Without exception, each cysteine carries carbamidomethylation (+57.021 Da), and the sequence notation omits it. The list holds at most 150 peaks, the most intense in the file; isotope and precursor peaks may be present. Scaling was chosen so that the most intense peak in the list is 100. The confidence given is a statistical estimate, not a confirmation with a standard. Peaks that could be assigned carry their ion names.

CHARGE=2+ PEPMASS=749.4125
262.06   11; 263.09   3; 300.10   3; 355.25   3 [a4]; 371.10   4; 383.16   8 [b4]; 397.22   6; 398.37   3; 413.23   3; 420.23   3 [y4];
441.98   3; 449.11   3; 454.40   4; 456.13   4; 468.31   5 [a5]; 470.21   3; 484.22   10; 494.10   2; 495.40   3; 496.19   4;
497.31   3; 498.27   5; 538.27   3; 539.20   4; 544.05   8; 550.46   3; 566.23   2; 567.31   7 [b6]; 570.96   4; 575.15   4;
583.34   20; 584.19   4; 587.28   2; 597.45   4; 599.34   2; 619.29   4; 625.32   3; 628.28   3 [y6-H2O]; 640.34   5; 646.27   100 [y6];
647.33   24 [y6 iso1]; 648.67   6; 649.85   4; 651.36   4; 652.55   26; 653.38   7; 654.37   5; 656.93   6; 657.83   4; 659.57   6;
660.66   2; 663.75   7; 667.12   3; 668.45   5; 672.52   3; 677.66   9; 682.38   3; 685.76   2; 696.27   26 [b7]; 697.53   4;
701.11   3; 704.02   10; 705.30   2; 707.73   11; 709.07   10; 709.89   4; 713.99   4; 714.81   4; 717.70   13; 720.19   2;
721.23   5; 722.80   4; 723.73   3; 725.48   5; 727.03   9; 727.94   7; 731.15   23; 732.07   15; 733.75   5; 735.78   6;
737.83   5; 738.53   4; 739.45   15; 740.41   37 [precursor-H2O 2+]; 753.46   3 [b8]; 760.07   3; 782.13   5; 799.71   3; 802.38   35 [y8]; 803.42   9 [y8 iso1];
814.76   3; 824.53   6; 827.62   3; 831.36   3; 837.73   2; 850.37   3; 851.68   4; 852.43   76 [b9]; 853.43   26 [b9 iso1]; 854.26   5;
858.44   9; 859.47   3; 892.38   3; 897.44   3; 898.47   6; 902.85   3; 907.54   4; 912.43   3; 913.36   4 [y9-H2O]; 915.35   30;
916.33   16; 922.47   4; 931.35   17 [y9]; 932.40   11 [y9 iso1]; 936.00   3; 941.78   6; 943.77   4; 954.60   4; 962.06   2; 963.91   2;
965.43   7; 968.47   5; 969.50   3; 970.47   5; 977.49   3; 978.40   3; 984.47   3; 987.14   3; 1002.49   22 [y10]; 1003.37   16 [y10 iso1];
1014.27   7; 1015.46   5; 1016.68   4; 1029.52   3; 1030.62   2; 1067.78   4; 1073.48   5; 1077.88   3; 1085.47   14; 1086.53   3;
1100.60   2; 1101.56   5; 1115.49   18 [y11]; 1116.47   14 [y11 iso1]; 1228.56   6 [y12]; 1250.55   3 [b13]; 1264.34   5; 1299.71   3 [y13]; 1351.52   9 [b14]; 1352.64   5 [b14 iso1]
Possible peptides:
- VVAIIAEGVPEGDTK | very strong
Modifications: none
Chemical formula: C66H112N16O23
Theoretical neutral mass: 1496.8086 Da
Mass error: +1.2 ppm
Backbone bonds with an ion: 11 of 14
Neutral mass: 1496.810 Da
Residues the ladder does not order: P10-E11, G12-D13

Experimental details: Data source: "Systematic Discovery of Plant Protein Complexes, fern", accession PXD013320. Source species: Ceratopteris richardii. The sample: run type: fraction series; material: frond extract; extract: native extract, size exclusion chromatography. enzyme=trypsin. Analysis was carried out on Orbitrap Fusion. Fragment masses are of low resolution, good to about 0.5 m/z.